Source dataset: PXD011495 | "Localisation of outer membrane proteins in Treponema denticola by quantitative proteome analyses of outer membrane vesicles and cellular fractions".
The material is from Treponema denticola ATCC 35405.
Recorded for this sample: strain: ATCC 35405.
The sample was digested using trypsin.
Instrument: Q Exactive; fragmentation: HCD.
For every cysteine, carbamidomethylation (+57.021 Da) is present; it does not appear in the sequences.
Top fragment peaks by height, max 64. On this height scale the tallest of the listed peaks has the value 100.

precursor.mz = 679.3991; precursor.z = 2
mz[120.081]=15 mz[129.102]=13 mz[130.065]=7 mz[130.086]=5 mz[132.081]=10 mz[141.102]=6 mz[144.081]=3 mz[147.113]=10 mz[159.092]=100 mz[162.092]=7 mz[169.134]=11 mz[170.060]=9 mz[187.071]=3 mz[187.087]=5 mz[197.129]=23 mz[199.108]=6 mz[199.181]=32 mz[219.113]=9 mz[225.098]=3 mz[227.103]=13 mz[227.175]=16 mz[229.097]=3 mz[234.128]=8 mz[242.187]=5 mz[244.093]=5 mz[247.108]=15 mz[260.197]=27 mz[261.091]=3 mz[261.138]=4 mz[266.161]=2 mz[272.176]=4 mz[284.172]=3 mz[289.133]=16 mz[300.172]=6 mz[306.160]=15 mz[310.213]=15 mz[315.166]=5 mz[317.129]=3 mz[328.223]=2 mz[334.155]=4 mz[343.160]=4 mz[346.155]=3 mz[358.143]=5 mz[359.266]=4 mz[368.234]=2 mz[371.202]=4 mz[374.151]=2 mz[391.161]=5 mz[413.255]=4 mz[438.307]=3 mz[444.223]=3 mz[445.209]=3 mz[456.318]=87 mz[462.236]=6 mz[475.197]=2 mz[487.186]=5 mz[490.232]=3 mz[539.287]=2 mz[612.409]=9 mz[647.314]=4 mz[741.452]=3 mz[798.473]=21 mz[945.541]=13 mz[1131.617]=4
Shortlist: {"ILWFGEGVPVLK": 0.99}
Error: +2.3 ppm; Share of listed intensity explained: 72%; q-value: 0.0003; Taxon: Treponema denticola; Neutral mass: 1356.784 Da; Order not shown by the fragments: G7-V8
Fragment assignments:
120.08: immonium F
129.10: y1-H2O
130.09: y1-NH3
147.11: y1
159.09: immonium W
169.13: internal-VP-CO
187.07: internal-GE
197.13: internal-VP
199.18: a2
227.18: b2
242.19: y2-H2O
244.09: internal-GEG
260.20: y2
272.18: internal-LW-CO
300.17: internal-LW
306.16: internal-WF-CO
310.21: internal-PVL
334.16: internal-WF
343.16: internal-GEGV
359.27: y3
391.16: internal-FGEG
413.26: b3
438.31: y4-H2O
456.32: y4
612.41: y6
741.45: y7
798.47: y8
945.54: y9
1131.62: y10